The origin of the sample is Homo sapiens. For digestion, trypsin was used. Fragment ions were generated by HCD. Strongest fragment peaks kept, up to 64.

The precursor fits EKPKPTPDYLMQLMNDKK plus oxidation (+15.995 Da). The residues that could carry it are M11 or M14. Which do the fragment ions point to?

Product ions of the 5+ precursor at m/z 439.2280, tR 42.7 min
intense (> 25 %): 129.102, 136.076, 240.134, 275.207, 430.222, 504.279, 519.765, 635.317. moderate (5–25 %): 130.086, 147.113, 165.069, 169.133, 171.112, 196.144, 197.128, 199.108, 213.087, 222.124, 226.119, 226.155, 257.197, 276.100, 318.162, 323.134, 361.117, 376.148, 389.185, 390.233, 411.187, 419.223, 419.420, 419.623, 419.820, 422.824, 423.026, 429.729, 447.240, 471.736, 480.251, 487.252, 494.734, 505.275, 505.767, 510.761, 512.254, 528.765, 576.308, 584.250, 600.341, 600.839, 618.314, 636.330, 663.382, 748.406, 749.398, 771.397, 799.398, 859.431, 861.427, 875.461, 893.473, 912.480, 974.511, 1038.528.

Localization to M11 is in line with y5^2 at 318.162, y5 at 635.317 and y6 at 748.406; localization to M14 is not. The modification sits at M11, so the peptide is EKPKPTPDYLM[+15.9949]QLMNDKK.

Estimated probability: 99%
Peak identities: y1-H2O 129.102, y1-NH3 130.086, imm. Y 136.076, y1 147.113, internal PT-CO 171.112, internal PT 199.108, internal PD 213.087, internal KP 226.155, b2-H2O 240.134, y2-H2O 257.197, y2 275.207, internal M[+15.9949]Q 276.100, y5^2 318.162, internal MND 361.117, internal PDY 376.148, internal LM[+15.9949]Q 389.185, y3 390.233, internal PTPD 411.187, y7-H2O^2 429.729, y7-NH3^2 430.222, b8^2 447.240, y8-CH4SO^2 480.251, y4-NH3 487.252, y4 504.279, y8^2 512.254, b9-H2O^2 519.765, b9^2 528.765, b10-H2O^2 576.308, y5 635.317, internal PKPTPD 636.330, b6-H2O 663.382, y6 748.406, y7-NH3 859.431, b8-H2O 875.461, b8 893.473, b9-H2O 1038.528